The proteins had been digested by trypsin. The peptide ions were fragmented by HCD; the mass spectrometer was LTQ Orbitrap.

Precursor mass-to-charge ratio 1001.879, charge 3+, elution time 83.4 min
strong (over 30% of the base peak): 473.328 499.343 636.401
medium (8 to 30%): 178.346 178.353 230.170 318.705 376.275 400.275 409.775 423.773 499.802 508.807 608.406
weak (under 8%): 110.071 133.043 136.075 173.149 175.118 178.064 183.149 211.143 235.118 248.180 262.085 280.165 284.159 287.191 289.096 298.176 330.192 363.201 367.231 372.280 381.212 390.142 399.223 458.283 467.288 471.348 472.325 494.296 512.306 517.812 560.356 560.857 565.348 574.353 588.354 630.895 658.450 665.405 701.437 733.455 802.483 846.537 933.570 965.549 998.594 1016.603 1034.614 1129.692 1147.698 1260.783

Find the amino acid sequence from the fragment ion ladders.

Precursor record: m/z 1001.879 | charge 3+ | neutral mass 3002.615 Da.

y series | from C-terminus | start H2O + H+ (19.018):
y1 376.275: +357.257 = K(+229.16)
y2 473.328: +97.053 = P
y3 588.354: +115.026 = D
y4 701.437: +113.083 = L/I
y5 802.483: +101.046 = T
y6 965.549: +163.066 = Y
Difference between MH+ and the last y ion: 2038.07 = residues not identified by this step

Here is the b series, read from the N-terminus and starting from a proton (1.007):
b1 287.191: +286.184 = G with the terminal +229.16
b2 400.275: +113.084 = L/I
b3 499.343: +99.068 = V
b4 636.401: +137.058 = H
b5 733.455: +97.054 = P
b6 846.537: +113.082 = L/I
b7 933.570: +87.033 = S
b8 1034.614: +101.044 = T
b9 1147.698: +113.084 = L/I
b10 1260.783: +113.085 = L/I

Between the cleavages of b 1260.783 and y 965.549, by the precursor mass: 778.30 = residues not identified by this step

The steps fix (+229.16)-GLVHPLSTLL[gap 778.30]YTLDPK(+229.16), where a mass stands for residues that they leave open. I and L are not distinguished.

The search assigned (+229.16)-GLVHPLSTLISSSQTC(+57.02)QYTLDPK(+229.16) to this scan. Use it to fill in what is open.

778.30 Da is SSSQTC(+57.02)Q, whose residues add up to 778.292.
Calculated mass 3002.615 Da; observed 3002.615 Da.

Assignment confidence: very strong
Marked peaks: imm H 110.071 | imm C(cam) 133.043 | imm Y 136.075 | int(PL-CO) 183.149 | int(PL) 211.143 | intact tag 230.170 | int(HP) 235.118 | int(TC(+57.02)) 262.085 | int(PLS-H2O) 280.165 | b1+ 287.191 | int(C(+57.02)Q) 289.096 | int(PLS) 298.176 | b4++ 318.705 | b5++ 367.231 | a2+ 372.280 | y1+ 376.275 | int(QTC(+57.02)) 390.142 | int(PLST) 399.223 | b2+ 400.275 | b6++ 423.773 | b7-H2O++ 458.283 | b7++ 467.288 | a3+ 471.348 | y2+ 473.328 | b3+ 499.343 | b8-H2O++ 508.807 | int(PLSTL) 512.306 | b8++ 517.812 | b9-H2O++ 565.348 | b9++ 574.353 | y3+ 588.354 | a4+ 608.406 | b10++ 630.895 | b4+ 636.401 | b11-H2O++ 665.405 | y4+ 701.437 | b5+ 733.455 | y5+ 802.483 | b6+ 846.537 | b7+ 933.570 | y6+ 965.549 | b8-H2O+ 1016.603 | b8+ 1034.614 | b9-H2O+ 1129.692 | b9+ 1147.698 | b10+ 1260.783